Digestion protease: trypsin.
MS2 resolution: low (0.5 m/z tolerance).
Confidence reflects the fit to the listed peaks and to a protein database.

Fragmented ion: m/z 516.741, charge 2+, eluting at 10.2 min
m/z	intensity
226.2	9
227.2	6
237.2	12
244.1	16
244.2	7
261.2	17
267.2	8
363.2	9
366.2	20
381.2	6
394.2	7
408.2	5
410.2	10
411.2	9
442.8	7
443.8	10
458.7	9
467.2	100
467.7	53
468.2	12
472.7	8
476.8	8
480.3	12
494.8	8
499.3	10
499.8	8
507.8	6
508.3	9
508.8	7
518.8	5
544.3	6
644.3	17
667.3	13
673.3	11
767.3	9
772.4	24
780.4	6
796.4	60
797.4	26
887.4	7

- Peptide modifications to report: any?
  The answer is no.

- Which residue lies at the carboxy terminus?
  Lysine (K).

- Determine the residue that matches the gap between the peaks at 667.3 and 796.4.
  Between the peaks lies a gap of 129.1, matching glutamate (E), for which the residue mass is 129.0.

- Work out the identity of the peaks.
  261.2 is y2; 667.3 is y5; 796.4 is y6; 467.2 is y7++; 237.2 is b2; 366.2 is b3; 480.3 is b4; 772.4 is b6; 443.8 is b7++; 244.1 is y2-NH3; 507.8 is prec-H2O++; 797.4 is y6 iso1

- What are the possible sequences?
  VHENYENK
Reliability: firm

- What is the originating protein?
  Plasma membrane ATPase 1 (PMA1, P05030), residues 494 to 501; the same sequence is also encoded elsewhere (other genes: 1).

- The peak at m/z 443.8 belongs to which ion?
  The annotation at m/z 443.8 is b7++, which stands for the first 7 residues (VHENYEN), charge 2+.

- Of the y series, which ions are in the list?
  y2, y5, y6 and y7.